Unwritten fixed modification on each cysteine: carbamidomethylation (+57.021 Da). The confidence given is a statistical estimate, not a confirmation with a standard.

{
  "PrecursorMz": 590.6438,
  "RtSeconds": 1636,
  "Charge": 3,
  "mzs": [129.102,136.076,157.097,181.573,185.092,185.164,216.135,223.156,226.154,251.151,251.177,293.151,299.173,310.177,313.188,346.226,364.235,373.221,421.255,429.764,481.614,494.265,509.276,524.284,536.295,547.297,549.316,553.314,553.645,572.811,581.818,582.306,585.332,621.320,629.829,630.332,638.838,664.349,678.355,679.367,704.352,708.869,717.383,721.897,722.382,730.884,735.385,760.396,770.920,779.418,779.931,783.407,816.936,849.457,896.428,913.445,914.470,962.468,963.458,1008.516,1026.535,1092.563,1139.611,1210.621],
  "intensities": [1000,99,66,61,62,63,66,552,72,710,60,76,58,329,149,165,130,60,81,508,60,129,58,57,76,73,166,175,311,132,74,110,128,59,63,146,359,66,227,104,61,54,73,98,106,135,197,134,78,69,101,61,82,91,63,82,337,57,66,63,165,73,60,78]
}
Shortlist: {"HLLGQEGPKTTNPSKY": "high"}
Chemical formula: C78H124N22O25; Explained intensity: 49%; Bond coverage: 10 of 15; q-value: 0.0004; From protein: Coatomer subunit gamma-1 (COPG1, Q9Y678); Protein's organism: Homo sapiens; Measured neutral mass: 1768.910 Da; Residues the ladder does not order: P8-T11, P13-S14, K15-Y16
Ions assigned: 251.151 b2; 223.156 a2; 638.838 b12^2+; 310.177 y2; 678.355 b6; 735.385 b7; 549.316 b5; 346.226 b3-18; 313.188 internal PSK; 630.332 b12-17^2+; 730.884 b14^2+; 760.396 y14^2+; 572.811 b11-18^2+; 364.235 b3; 494.265 y4; 136.076 imm. Y; 816.936 y15^2+; 421.255 b4; 293.151 y2-17; 581.818 b11^2+; 1092.563 y10; 226.154 internal PK; 157.097 internal PS-28; 216.135 internal SK; 629.829 b12-18^2+; 185.092 internal PS; 299.173 internal LGQ; 509.276 y9-18^2+

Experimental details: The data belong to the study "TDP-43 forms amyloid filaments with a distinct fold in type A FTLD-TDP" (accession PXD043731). Sampled organism(s): Homo sapiens. Digestion protease: chymotrypsin. The measurements used Orbitrap Eclipse as the mass spectrometer and HCD for fragmentation.